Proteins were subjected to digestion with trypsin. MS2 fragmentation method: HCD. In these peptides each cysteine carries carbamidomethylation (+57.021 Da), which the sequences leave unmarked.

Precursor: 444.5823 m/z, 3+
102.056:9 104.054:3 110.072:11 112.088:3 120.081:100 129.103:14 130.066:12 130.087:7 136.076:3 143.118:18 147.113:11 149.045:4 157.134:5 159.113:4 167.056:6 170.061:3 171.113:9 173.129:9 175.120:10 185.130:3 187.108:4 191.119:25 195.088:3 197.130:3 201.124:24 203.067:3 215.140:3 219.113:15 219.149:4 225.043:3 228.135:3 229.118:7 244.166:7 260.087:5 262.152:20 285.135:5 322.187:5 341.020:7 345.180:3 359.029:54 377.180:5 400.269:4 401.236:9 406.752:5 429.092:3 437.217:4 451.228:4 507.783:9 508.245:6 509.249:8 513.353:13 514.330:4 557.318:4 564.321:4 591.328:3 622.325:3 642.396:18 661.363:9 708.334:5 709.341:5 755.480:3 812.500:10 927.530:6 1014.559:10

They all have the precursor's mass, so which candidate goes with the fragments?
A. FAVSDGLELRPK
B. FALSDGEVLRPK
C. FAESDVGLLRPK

It is A, FAVSDGLELRPK. The number of matched b and y ions is 13 for A, 6 for B and 6 for C.

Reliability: 0.99
Fragment ions: 120.081 is immonium F | 191.119 is a2+ | 143.118 is int. AV-CO | 642.396 is y5+ | 219.113 is b2+ | 129.103 is y1-H2O+ | 513.353 is y4+ | 147.113 is y1+ | 1014.559 is y9+ | 812.500 is y7+ | 102.056 is immonium E | 171.113 is int. AV | 507.783 is y9++ | 130.087 is y1-NH3+ | 244.166 is y2+ | 927.530 is y8+ | 260.087 is int. SDG | 406.752 is y7++ | 159.113 is int. VS-CO | 400.269 is y3+ | 557.318 is y10++ | 187.108 is int. VS | 755.480 is y6+ | 203.067 is int. SD | 112.088 is immonium R-NH3